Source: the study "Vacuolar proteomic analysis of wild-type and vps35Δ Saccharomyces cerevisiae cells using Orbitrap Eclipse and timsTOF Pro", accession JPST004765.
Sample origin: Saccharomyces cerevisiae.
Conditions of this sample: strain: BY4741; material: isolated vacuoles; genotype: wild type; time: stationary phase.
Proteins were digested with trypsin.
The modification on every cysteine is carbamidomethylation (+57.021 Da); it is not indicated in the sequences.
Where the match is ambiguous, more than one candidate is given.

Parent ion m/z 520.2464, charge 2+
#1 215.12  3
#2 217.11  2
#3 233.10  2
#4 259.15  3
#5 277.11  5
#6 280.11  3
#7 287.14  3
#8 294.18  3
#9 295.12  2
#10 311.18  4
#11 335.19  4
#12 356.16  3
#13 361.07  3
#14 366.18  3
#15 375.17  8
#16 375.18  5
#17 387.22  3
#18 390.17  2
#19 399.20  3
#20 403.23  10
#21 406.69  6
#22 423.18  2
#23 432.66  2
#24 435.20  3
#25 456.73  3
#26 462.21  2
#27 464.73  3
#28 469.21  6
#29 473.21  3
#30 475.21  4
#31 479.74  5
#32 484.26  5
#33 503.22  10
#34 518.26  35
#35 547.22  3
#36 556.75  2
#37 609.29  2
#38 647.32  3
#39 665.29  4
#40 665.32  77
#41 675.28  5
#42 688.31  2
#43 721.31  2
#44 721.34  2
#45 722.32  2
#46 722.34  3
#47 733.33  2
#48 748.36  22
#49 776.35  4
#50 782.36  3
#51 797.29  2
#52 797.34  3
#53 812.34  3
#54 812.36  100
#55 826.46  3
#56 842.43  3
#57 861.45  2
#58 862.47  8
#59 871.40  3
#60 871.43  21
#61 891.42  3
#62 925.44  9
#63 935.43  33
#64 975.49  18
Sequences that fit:
  NIM[+15.9949]FDVER (99%)
Elemental formula: C44H70N12O15S | Theoretical neutral mass: 1038.4804 Da | Matched intensity: 54% | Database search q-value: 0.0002 | Protein: Seventh homolog of septin 1 (SHS1, Q07657) | Protein positions: 233-240 | Observed mass: 1038.478 Da
Annotation:
#1 215.12  3 = ?
#2 217.11  2 = ?
#3 233.10  2 = ?
#4 259.15  3 = ?
#5 277.11  5 = ?
#6 280.11  3 = ?
#7 287.14  3 = y2-NH3
#8 294.18  3 = ?
#9 295.12  2 = ?
#10 311.18  4 = ?
#11 335.19  4 = ?
#12 356.16  3 = ?
#13 361.07  3 = ?
#14 366.18  3 = ?
#15 375.17  8 = b3
#16 375.18  5 = ?
#17 387.22  3 = ?
#18 390.17  2 = ?
#19 399.20  3 = ?
#20 403.23  10 = y3
#21 406.69  6 = y6(2+)
#22 423.18  2 = ?
#23 432.66  2 = ?
#24 435.20  3 = ?
#25 456.73  3 = ?
#26 462.21  2 = ?
#27 464.73  3 = ?
#28 469.21  6 = ?
#29 473.21  3 = ?
#30 475.21  4 = ?
#31 479.74  5 = ?
#32 484.26  5 = ?
#33 503.22  10 = ?
#34 518.26  35 = y4
#35 547.22  3 = ?
#36 556.75  2 = ?
#37 609.29  2 = ?
#38 647.32  3 = y5-H2O
#39 665.29  4 = ?
#40 665.32  77 = y5
#41 675.28  5 = ?
#42 688.31  2 = ?
#43 721.31  2 = ?
#44 721.34  2 = ?
#45 722.32  2 = ?
#46 722.34  3 = ?
#47 733.33  2 = ?
#48 748.36  22 = y6-CH4SO
#49 776.35  4 = ?
#50 782.36  3 = ?
#51 797.29  2 = ?
#52 797.34  3 = ?
#53 812.34  3 = ?
#54 812.36  100 = y6
#55 826.46  3 = ?
#56 842.43  3 = ?
#57 861.45  2 = y7-CH4SO
#58 862.47  8 = ?
#59 871.40  3 = ?
#60 871.43  21 = ?
#61 891.42  3 = ?
#62 925.44  9 = y7
#63 935.43  33 = ?
#64 975.49  18 = ?